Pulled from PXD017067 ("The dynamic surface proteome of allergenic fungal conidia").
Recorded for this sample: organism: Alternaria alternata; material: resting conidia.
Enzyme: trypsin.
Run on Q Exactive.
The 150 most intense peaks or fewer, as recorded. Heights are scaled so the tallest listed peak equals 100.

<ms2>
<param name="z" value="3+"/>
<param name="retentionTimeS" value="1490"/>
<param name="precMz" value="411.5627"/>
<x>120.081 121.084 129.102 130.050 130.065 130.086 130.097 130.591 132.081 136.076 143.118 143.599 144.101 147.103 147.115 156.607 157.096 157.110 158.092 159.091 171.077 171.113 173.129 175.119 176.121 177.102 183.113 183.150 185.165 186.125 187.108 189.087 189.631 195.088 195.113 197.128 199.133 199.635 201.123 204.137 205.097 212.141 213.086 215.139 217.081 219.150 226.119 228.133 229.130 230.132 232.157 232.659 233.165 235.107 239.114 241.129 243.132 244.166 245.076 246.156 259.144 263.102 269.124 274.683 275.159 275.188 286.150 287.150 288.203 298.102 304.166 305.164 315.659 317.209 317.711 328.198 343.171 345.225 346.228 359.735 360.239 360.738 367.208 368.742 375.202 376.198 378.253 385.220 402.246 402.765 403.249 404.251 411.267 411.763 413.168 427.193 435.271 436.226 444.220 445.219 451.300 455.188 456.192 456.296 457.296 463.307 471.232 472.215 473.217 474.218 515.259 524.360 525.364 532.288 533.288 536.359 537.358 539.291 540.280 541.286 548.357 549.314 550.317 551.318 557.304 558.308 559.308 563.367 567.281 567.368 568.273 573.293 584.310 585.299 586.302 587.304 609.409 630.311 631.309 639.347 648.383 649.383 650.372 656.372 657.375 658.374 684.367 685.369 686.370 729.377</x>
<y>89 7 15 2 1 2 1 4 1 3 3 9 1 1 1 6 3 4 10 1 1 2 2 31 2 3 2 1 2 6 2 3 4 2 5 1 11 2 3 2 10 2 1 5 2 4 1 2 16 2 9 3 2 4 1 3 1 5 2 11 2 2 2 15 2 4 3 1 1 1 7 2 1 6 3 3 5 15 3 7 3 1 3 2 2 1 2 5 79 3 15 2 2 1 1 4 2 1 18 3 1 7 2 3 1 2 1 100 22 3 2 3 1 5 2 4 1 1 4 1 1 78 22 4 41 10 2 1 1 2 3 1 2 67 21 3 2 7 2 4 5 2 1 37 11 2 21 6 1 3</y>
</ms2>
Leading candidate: REGELVFGVAR [near certain]
Modifications: none
Molecular formula: C54H89N17O16
Calculated mass: 1231.6673 Da
Observed mass: 1231.666 Da
Order not shown by the fragments: R1-E2
Fragment ions:
175.119,y1
246.156,y2
345.225,y3
402.246,y4
549.314,y5
275.159,y5^2+
648.383,y6
286.150,b2
343.171,b3
472.215,b4
585.299,b5
684.367,b6
157.110,y1-H2O
158.092,y1-NH3
229.130,y2-NH3
328.198,y3-NH3
385.220,y4-NH3
532.288,y5-NH3
269.124,b2-NH3
455.188,b4-NH3
568.273,b5-NH3
444.220,a4
557.304,a5
656.372,a6
129.102,int. GV-CO
143.118,int. VA-CO
157.096,int. GV
171.113,int. VA
177.102,int. FG-CO
205.097,int. FG
215.139,int. EL-CO
228.133,int. GVA
243.132,int. EL
304.166,int. VFG
375.202,int. FGVA
120.081,immonium F
121.084,immonium F iso1
176.121,y1 iso1
230.132,y2-NH3 iso1
346.228,y3 iso1
403.249,y4 iso1
404.251,y4 iso2
445.219,a4 iso1
456.192,b4-NH3 iso1
473.217,b4 iso1
474.218,b4 iso2
533.288,y5-NH3 iso1
550.317,y5 iso1
551.318,y5 iso2
558.308,a5 iso1
559.308,a5 iso2
586.302,b5 iso1
587.304,b5 iso2
649.383,y6 iso1
657.375,a6 iso1
658.374,a6 iso2
685.369,b6 iso1
686.370,b6 iso2